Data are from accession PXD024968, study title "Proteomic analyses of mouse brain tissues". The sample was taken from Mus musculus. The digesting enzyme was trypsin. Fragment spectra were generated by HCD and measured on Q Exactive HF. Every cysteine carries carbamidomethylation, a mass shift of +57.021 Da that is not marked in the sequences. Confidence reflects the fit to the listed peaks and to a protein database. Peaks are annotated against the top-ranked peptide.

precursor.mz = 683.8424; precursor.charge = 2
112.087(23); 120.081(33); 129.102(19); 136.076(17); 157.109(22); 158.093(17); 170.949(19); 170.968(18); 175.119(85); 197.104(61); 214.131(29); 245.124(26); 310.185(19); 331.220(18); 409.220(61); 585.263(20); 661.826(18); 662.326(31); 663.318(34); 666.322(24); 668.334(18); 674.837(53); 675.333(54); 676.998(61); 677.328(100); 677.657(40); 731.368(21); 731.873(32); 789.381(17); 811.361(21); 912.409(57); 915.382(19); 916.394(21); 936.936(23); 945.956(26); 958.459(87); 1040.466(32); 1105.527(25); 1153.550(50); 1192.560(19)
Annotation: 175.119 (y1), 409.220 (y3), 811.361 (y7), 912.409 (y8), 1040.466 (y9), 1153.550 (y10), 214.131 (b2), 958.459 (b9), 1105.527 (b10), 1192.560 (b11), 157.109 (y1-H2O), 158.093 (y1-NH3), 245.124 (y2-NH3), 197.104 (b2-NH3), 310.185 (b3-NH3), 668.334 (b6-NH3), 674.837 (prec-H2O 2+), 675.333 (prec-NH3 2+), 112.087 (immonium R-NH3), 120.081 (immonium F)
Leading candidate: GRLQTESGEFSR (99%)
PTMs: none
Elemental formula: C56H91N19O21
Calculated monoisotopic mass: 1365.6637 Da
Precursor error: +4.8 ppm
Explained intensity: 58%
Backbone bonds with an ion: 7 of 11
Protein match: Myosin-2 (Myh2, G3UW82)
Species: Mus musculus